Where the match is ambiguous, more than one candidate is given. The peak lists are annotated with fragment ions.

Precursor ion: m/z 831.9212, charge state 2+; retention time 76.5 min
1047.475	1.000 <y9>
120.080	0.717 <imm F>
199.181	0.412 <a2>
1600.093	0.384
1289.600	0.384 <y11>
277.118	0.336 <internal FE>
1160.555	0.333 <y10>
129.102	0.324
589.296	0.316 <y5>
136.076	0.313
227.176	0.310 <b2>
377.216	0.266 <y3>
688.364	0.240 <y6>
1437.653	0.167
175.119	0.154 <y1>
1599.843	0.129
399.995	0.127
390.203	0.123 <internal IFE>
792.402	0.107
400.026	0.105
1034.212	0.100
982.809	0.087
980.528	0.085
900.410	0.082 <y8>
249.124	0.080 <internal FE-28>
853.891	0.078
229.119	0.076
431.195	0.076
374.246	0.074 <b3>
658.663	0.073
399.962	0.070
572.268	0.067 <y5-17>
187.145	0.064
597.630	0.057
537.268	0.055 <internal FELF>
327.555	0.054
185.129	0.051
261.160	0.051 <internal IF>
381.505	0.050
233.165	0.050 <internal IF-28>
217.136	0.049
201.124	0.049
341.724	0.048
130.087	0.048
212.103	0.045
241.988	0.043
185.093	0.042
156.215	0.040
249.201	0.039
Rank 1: IIFELFN[-17.0265]DVPDTTR - moderate
Observed mass: 1661.828 Da

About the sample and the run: This sample is of Schistosoma mansoni origin. The sample: material: esophageal fragment; time: adult, 45 days after mouse infection. Digestion was done with trypsin.